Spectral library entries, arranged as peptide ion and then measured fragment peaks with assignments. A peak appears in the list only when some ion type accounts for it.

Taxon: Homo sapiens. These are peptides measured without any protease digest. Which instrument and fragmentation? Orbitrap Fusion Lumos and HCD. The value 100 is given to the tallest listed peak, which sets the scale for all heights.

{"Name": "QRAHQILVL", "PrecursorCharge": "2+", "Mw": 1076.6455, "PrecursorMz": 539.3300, "peaks": [[110.071, 2, "imm(H)"], [132.102, 2, "y1+"], [199.181, 1, "int(IL-CO)"], [213.160, 6, "y2-H2O+"], [227.176, 2, "int(IL)"], [231.170, 9, "y2+"], [242.150, 1, "int(QI)"], [302.159, 1, "b5-H2O++"], [302.650, 1, "b5-NH3++"], [311.164, 70, "b5++"], [358.701, 4, "b6-H2O++"], [359.193, 4, "b6-NH3++"], [367.706, 100, "b6++"], [415.243, 3, "b7-H2O++"], [415.735, 5, "b7-NH3++"], [424.249, 80, "b7++"], [465.269, 3, "b8-NH3++"], [473.783, 13, "b8++"], [493.263, 12, "b4+"], [530.325, 1, "precursor-H2O++"], [530.821, 1, "precursor-NH3++"], [621.322, 17, "b5+"], [706.411, 7, "a6+"], [734.406, 20, "b6+"], [819.496, 5, "a7+"], [830.465, 2, "b7-NH3+"], [847.490, 20, "b7+"], [946.558, 3, "b8+"]]}
Estimated probability: 0.99

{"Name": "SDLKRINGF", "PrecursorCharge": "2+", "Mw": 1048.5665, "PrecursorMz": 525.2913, "peaks": [[120.081, 11, "imm(F)"], [166.086, 11, "y1+"], [172.072, 3, "int(NG)"], [175.072, 9, "a2+"], [203.067, 15, "b2+"], [223.108, 13, "y2+"], [242.186, 3, "int(LK)"], [316.151, 3, "b3+"], [319.141, 2, "y3-H2O+"], [320.124, 2, "y3-NH3+"], [337.151, 4, "y3+"], [367.719, 8, "y6++"], [405.728, 4, "b7-NH3++"], [414.241, 9, "b7++"], [415.749, 12, "y7-NH3++"], [424.262, 100, "y7++"], [434.239, 3, "b8-NH3++"], [442.751, 6, "b8++"], [473.263, 3, "y8-NH3++"], [481.775, 15, "y8++"], [516.286, 17, "precursor-H2O++"], [516.780, 27, "precursor-NH3++"], [589.310, 4, "y5-NH3+"], [600.348, 9, "b5+"], [606.337, 29, "y5+"], [685.437, 5, "a6+"], [713.432, 9, "b6+"], [717.406, 7, "y6-NH3+"], [734.432, 46, "y6+"], [810.449, 5, "b7-NH3+"], [827.476, 7, "b7+"], [830.491, 4, "y7-NH3+"], [847.516, 24, "y7+"], [867.471, 5, "b8-NH3+"], [884.499, 5, "b8+"], [962.543, 2, "y8+"]]}
Estimated probability: 0.99

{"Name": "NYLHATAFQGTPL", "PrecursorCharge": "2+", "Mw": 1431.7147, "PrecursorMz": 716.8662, "peaks": [[110.071, 4, "imm(H)"], [120.081, 7, "imm(F)"], [136.076, 4, "imm(Y)"], [186.087, 1, "int(QG)"], [211.144, 1, "y2-H2O+"], [229.155, 100, "y2+"], [250.118, 3, "a2+"], [276.134, 2, "int(FQ)"], [278.114, 3, "b2+"], [369.214, 3, "y4-H2O+"], [391.198, 2, "b3+"], [500.262, 2, "a4+"], [528.256, 10, "b4+"], [571.299, 2, "a5+"], [599.294, 9, "b5+"], [682.329, 3, "b6-H2O+"], [700.341, 8, "b6+"], [707.861, 2, "precursor-H2O++"], [753.369, 10, "b7-H2O+"], [771.378, 12, "b7+"], [890.455, 3, "a8+"], [900.434, 2, "b8-H2O+"], [901.424, 2, "b8-NH3+"], [918.447, 13, "b8+"], [1028.494, 1, "b9-H2O+"], [1046.505, 9, "b9+"], [1103.525, 8, "b10+"], [1176.581, 5, "a11+"], [1186.563, 13, "b11-H2O+"], [1204.575, 11, "b11+"]]}
Estimated probability: 0.99

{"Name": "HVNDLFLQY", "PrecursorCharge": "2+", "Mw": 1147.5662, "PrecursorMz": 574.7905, "peaks": [[110.071, 7, "imm(H)"], [120.081, 22, "imm(F)"], [136.076, 15, "imm(Y)"], [182.081, 18, "y1+"], [209.140, 4, "a2+"], [233.165, 4, "int(LF-CO)"], [237.135, 9, "b2+"], [242.150, 17, "int(LQ)"], [261.160, 4, "int(LF)"], [292.129, 25, "y2-H2O+"], [293.113, 19, "y2-NH3+"], [310.140, 7, "y2+"], [363.683, 3, "b6++"], [448.194, 3, "b4-H2O+"], [466.205, 12, "b4+"], [551.293, 7, "a5+"], [561.275, 3, "b5-H2O+"], [579.289, 44, "b5+"], [698.363, 15, "a6+"], [708.345, 3, "b6-H2O+"], [709.331, 5, "b6-NH3+"], [726.357, 100, "b6+"], [811.448, 9, "a7+"], [822.420, 4, "b7-NH3+"], [839.442, 25, "b7+"], [967.500, 8, "b8+"]]}
Estimated probability: 0.99

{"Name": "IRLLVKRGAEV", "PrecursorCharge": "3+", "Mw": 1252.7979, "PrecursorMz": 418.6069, "peaks": [[118.086, 18, "y1+"], [229.118, 6, "y2-H2O+"], [253.166, 13, "b2-NH3+"], [270.193, 11, "b2+"], [383.276, 14, "b3+"], [412.604, 7, "precursor-H2O+++"], [468.366, 6, "a4+"], [496.362, 25, "b4+"], [504.347, 20, "b9++"], [560.355, 7, "b10-NH3++"], [568.867, 100, "b10++"], [595.430, 7, "b5+"], [641.375, 7, "y6-H2O+"], [659.384, 17, "y6+"]]}
Estimated probability: 0.99

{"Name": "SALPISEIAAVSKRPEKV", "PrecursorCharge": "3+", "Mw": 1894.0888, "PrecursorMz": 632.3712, "peaks": [[131.082, 12, "a2+"], [159.076, 20, "b2+"], [183.149, 25, "int(LP-CO)"], [201.124, 3, "int(IS)"], [211.144, 9, "int(LP)"], [217.082, 3, "int(SE)"], [254.150, 3, "b3-H2O+"], [272.160, 9, "b3+"], [298.176, 4, "int(PIS)"], [330.166, 3, "int(ISE)"], [427.219, 12, "int(PISE)"], [472.275, 4, "y4+"], [540.305, 5, "int(PISEI)"], [541.986, 24, "y15+++"], [542.320, 30, "y15+++ 13C"], [542.829, 5, "y10++"], [579.681, 3, "y16+++"], [599.369, 6, "y11++"], [611.339, 5, "int(PISEIA)"], [628.382, 4, "y5+"], [663.892, 3, "y12++"], [664.393, 4, "y12++ 13C"], [707.407, 41, "y13++"], [756.479, 4, "y6+"], [763.949, 18, "y14++"], [803.469, 3, "y15-H2O++"], [803.970, 4, "y15-NH3++"], [812.476, 80, "y15++"], [812.977, 100, "y15++ 13C"], [843.507, 18, "y7+"], [869.018, 6, "y16++"], [869.519, 11, "y16++ 13C"], [942.575, 12, "y8+"], [1013.611, 14, "y9+"], [1084.647, 20, "y10+"], [1197.732, 7, "y11+"], [1326.769, 3, "y12+"], [1413.816, 6, "y13+"], [1414.814, 7, "y13+ 13C"]]}
Estimated probability: 0.99